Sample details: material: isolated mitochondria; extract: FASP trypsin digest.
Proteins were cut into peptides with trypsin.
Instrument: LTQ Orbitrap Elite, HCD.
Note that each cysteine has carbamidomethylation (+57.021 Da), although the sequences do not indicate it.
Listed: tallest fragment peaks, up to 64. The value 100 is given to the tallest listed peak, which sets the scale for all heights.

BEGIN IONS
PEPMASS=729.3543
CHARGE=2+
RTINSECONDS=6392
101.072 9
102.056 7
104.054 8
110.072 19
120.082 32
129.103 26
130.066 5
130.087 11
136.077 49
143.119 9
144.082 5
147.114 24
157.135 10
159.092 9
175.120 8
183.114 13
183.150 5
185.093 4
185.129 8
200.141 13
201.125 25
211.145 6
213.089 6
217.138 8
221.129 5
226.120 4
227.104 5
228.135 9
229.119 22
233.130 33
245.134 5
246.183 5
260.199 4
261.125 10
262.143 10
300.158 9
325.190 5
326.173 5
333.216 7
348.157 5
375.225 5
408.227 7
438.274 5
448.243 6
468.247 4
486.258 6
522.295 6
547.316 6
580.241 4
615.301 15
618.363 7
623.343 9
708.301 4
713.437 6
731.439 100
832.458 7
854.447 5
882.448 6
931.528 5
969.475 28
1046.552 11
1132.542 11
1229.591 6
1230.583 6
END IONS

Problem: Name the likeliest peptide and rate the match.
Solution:
1) LDPYSCVTFLDK | 0.99

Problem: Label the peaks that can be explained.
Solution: 147.114 = y1; 262.143 = y2; 375.225 = y3; 522.295 = y4; 623.343 = y5; 882.448 = y7; 969.475 = y8; 1132.542 = y9; 1229.591 = y10; 615.301 = y10^2; 229.119 = b2; 326.173 = b3; 129.103 = y1-18; 130.087 = y1-17; 201.125 = a2; 348.157 = internal PYS; 708.301 = internal PYSCVT; 120.082 = Imm-F; 136.077 = Imm-Y

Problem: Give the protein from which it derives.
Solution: Utp5p (UTP5, A0A1D8PU59), residues 473 to 484.

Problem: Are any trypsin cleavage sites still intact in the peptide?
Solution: No missed cleavages.